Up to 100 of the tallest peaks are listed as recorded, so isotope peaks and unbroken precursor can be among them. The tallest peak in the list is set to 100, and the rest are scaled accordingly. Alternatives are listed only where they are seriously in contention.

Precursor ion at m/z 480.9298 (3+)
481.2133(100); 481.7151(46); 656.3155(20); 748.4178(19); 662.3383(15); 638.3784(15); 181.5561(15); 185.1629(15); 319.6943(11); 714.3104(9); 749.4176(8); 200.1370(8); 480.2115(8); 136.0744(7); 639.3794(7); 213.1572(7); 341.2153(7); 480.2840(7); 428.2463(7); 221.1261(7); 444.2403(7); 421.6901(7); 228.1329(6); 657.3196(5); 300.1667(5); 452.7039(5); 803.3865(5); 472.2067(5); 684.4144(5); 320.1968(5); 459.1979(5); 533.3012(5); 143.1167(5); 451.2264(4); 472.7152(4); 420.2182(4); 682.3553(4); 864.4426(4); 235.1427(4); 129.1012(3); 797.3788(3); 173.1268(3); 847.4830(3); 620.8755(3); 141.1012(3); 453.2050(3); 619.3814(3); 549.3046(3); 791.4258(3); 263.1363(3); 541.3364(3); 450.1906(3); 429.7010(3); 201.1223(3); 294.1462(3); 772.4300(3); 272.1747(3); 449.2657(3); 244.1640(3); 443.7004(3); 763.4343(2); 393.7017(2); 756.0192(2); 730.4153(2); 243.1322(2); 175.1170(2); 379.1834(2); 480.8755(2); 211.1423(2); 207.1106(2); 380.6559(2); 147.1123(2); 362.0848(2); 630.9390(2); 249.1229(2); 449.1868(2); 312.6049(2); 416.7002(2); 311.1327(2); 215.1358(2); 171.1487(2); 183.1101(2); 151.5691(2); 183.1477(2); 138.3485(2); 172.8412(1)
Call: KESVPDFPLSPPK
Chance of being right: 99%
Molecular formula: C67H105N15O20; Monoisotopic mass: 1439.7660 Da; Matched intensity: 18%; Bond coverage: 8 of 12; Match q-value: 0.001; Source protein: Stathmin (Stmn1, P54227); Species: Mus musculus; Measured neutral mass: 1439.768 Da; Termini: one end was not made by the enzyme; Stretches of unproven order: K1-V4, P5-D6
Interpreted peaks: 147.1123 (y1+) | 244.1640 (y2+) | 341.2153 (y3+) | 428.2463 (y4+) | 541.3364 (y5+) | 638.3784 (y6+) | 319.6943 (y6++) | 444.2403 (b4+) | 656.3155 (b6+) | 803.3865 (b7+) | 129.1012 (y1-H2O+) | 657.3196 (int. PDFPLS) | 320.1968 (y6++ isotope) | 639.3794 (y6+ isotope)

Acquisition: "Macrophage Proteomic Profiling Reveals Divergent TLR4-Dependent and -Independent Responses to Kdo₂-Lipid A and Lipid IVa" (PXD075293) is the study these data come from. Species: Mus musculus. Immortalized mouse bone-marrow-derived macrophages were stimulated with hexa-acylated Kdo2-lipid A or tetra-acylated lipid IVa extracellularly, by transfection, or by Pam3CSK4 priming followed by transfection (non-canonical inflammasome stimulation), and profiled by label-free proteomics. These runs are a pilot comparing acyloxyacyl hydrolase (AOAH) knockout and wild-type macrophages under double stimulation with Kdo2-lipid A. Recorded for this sample: strain: immortalized bone-marrow-derived macrophages (iBMDM); material: cells; genotype: wild type; treatment: Pam3CSK4 priming then transfected Kdo2-lipid A (double stimulation); time: 6 h priming then 24 h transfection. Protease: trypsin. Setup: LTQ Orbitrap Elite, HCD.